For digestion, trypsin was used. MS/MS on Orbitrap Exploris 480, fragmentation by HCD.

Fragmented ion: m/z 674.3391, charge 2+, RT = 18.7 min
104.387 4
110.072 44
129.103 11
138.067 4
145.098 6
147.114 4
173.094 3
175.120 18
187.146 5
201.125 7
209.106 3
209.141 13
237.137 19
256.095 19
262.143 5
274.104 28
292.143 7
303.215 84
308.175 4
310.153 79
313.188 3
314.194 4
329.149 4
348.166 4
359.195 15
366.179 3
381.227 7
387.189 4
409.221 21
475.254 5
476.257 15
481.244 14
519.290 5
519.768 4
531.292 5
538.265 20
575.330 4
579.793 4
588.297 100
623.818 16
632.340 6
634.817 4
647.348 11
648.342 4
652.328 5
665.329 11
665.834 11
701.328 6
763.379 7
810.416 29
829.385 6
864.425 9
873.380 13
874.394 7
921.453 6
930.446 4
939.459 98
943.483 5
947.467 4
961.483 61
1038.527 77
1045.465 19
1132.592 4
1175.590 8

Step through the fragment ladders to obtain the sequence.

For precursor m/z 674.3391 and charge 2+: neutral mass 1346.664 Da.

The y ladder begins at 19.018 (water plus a proton) and is read from the C-terminus:
y1 175.120: +156.102 = R
y2 303.215: +128.095 = K
y4 519.290: +216.075 = possibly C + L/I, or D + T, or E + S (order not shown)
y5 647.348: +128.058 = Q
y6 810.416: +163.068 = Y
y7 939.459: +129.043 = E
y8 1038.527: +99.068 = V
y9 1175.590: +137.063 = H
From the last y ion to the whole peptide (MH+): 172.08 = possibly A + T (order not shown)

From a start of one proton (1.007), the b ions read from the N-terminal end:
b2 173.094: +172.087 = possibly A + T (order not shown)
b3 310.153: +137.059 = H
b4 409.221: +99.068 = V
b5 538.265: +129.044 = E
b6 701.328: +163.063 = Y
b7 829.385: +128.057 = Q
b8 930.446: +101.061 = T
b9 1045.465: +115.019 = D
End of the b ladder to MH+ - H2O: 284.20 = possibly K + R (order not shown)

So far the sequence reads [gap 172.087]HVEYQTDKR, with masses in place of the unread parts.

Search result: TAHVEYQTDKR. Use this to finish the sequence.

Gap 172.087 -> TA (172.085)
Its calculated mass is 1346.658 Da, and the precursor gives 1346.664.

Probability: 0.99
Assigned peaks: 110.072 = Imm-H | 145.098 = a2 | 173.094 = b2 | 175.120 = y1 | 209.106 = internal AH | 209.141 = internal HV-CO | 237.137 = internal HV | 292.143 = b3-H2O | 303.215 = y2 | 308.175 = internal AHV | 310.153 = b3 | 348.166 = internal HVE-H2O | 366.179 = internal HVE | 381.227 = a4 | 409.221 = b4 | 519.290 = y4 | 519.768 = y8(2+) | 538.265 = b5 | 588.297 = y9(2+) | 623.818 = y10(2+) | 647.348 = y5 | 665.329 = parent-H2O(2+) | 665.834 = parent-NH3(2+) | 701.328 = b6 | 810.416 = y6 | 829.385 = b7 | 921.453 = y7-H2O | 930.446 = b8 | 939.459 = y7 | 1038.527 = y8 | 1045.465 = b9 | 1175.590 = y9